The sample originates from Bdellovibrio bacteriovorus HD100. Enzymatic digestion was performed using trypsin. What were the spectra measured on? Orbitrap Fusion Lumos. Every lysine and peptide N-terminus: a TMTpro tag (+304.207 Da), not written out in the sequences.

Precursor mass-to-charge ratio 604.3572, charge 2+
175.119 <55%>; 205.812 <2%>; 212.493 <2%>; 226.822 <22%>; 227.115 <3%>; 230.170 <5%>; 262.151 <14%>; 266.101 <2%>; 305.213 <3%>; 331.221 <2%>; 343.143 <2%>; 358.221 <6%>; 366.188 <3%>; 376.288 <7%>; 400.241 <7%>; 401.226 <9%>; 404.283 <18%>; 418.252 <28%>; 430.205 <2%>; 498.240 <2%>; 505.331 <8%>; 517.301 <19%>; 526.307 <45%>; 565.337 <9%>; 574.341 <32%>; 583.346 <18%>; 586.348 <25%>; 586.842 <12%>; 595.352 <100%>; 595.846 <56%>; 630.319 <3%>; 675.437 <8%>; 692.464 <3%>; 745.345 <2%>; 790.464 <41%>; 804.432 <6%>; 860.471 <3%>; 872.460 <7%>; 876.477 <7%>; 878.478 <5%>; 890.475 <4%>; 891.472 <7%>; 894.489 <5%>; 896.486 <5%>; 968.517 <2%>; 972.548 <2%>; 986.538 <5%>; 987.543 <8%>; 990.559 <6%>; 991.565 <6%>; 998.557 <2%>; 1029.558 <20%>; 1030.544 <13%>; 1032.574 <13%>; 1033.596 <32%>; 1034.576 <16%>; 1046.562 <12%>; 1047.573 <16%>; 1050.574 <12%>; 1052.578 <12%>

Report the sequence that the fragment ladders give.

The precursor, m/z 604.3572 with charge state 2+, has neutral mass 1206.700 Da.

y ladder, read from the C-terminal end, beginning with water plus a proton (19.018):
y1 175.119: +156.101 = R
y2 331.221: +156.102 = R
y3 418.252: +87.031 = S
y? 804.432: +386.180 = an unresolved gap
End of the y ladder to MH+: 403.28 = V with the terminal +304.21

From a start of one proton (1.007), the b ions read from the N-terminal end:
b1 404.283: +403.276 = V with the terminal +304.21
b2 505.331: +101.048 = T
b4 675.437: +170.106 = a gap (could be A + V, or G + L/I, in either order)
b5 790.464: +115.027 = D
b7 1033.596: +243.132 = a gap (could be R + S, in either order)
Step from the final b ion to the whole peptide (MH+ - H2O): 156.10 = R

These steps get as far as VT<170.106>DSRR, leaving the gaps open.

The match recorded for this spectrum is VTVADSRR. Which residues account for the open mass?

VA accounts for the 170.106 gap (calc. 170.106).
Calculated mass 1206.701 Da; observed 1206.700 Da.

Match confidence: highly likely, 95%
Identified fragments:
y1	175.12
whole tag	305.21
y2	331.22
a1	376.29
y3-H2O	400.24
y3-NH3	401.23
b1	404.28
y3	418.25
ADSR internal	430.21
b2	505.33
b7²⁺	517.30
p-H2O²⁺	595.35
p-NH3²⁺	595.85
b4	675.44
b5	790.46
y7	804.43
b7	1033.60